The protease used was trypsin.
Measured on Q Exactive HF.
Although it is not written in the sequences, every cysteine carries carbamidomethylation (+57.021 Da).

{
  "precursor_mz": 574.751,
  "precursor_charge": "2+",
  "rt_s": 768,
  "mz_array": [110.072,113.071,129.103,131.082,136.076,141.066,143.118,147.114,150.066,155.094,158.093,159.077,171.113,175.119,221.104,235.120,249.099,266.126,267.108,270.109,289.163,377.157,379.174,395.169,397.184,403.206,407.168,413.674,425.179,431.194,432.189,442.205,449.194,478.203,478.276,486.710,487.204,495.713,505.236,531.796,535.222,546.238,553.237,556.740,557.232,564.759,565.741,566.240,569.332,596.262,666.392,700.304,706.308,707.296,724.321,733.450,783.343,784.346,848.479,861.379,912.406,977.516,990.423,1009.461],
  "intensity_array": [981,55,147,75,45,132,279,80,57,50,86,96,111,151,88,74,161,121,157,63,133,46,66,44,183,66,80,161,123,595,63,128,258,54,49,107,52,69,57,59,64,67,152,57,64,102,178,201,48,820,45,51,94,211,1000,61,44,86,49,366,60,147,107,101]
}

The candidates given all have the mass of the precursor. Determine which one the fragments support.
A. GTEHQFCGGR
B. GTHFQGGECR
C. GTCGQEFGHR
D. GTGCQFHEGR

A. b and y ions matched in the spectrum: 14 for A, 5 for B, 5 for C and 5 for D.

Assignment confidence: 99%
Annotation: y1 at 175.119 | y3 at 289.163 | y4 at 449.194 | y5 at 596.262 | y6 at 724.321 | y7 at 861.379 | y7 2+ at 431.194 | y8 at 990.423 | y8 2+ at 495.713 | y9 2+ at 546.238 | b2 at 159.077 | b4 at 425.179 | b5 at 553.237 | b6 at 700.304 | y1-NH3 at 158.093 | y6-NH3 at 707.296 | y8-H2O 2+ at 486.710 | y8-NH3 2+ at 487.204 | b2-H2O at 141.066 | b3-H2O at 270.109 | b4-H2O at 407.168 | b5-H2O at 535.222 | a2 at 131.082 | a4 at 397.184 | prec-H2O 2+ at 565.741 | prec-NH3 2+ at 566.240 | internal EH-H2O at 249.099 | internal HQ at 266.126 | internal EH at 267.108 | internal EHQ-H2O at 377.157 | internal EHQ at 395.169 | immonium H at 110.072